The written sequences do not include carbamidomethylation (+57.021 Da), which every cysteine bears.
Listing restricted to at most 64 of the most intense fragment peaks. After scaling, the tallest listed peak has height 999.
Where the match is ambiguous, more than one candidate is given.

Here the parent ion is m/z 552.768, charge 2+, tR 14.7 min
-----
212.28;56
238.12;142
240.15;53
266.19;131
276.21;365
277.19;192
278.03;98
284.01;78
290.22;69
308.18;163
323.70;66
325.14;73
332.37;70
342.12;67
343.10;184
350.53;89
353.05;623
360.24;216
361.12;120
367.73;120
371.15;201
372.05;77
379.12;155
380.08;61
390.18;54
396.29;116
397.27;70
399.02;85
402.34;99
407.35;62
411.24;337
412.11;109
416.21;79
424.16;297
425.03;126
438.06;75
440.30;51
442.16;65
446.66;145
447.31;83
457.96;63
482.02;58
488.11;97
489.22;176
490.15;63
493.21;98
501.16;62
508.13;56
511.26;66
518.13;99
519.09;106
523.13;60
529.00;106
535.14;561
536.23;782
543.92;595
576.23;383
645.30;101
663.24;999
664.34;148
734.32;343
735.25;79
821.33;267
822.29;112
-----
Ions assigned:
* 284.01 = b3
* 342.12 = y3-H2O
* 343.10 = a4
* 353.05 = b4-H2O
* 360.24 = y3
* 367.73 = y7++
* 371.15 = b4
* 411.24 = y8++
* 424.16 = b5-H2O
* 442.16 = b5
* 446.66 = y9++
* 489.22 = y4
* 490.15 = y4 13C
* 501.16 = a6
* 511.26 = b6-H2O
* 543.92 = precursor-H2O++
* 576.23 = y5
* 645.30 = y6-H2O
* 663.24 = y6
* 664.34 = y6 13C
* 734.32 = y7
* 735.25 = y7 13C
* 821.33 = y8
* 822.29 = y8 13C
Top hit: [Gln->pyro-Glu]-QTASASSEGKR (prob. 99%)
Modified residues: cyclisation to pyroglutamate on the N-terminus | Molecular formula: C43H73N15O19 | Theoretical neutral mass: 1103.5207 Da | Matched intensity: 53% | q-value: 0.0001 | Protein's organism: Bacillus subtilis

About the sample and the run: Taxon: Bacillus subtilis subsp. subtilis NCIB 3610 = ATCC 6051 = DSM 10. Recorded for this sample: strain: NCIB 3610; material: pellicle biofilm cells; time: 28 h. The peptides result from digestion with trypsin. Fragmentation was done with HCD. Fragment tolerance: 0.5 m/z.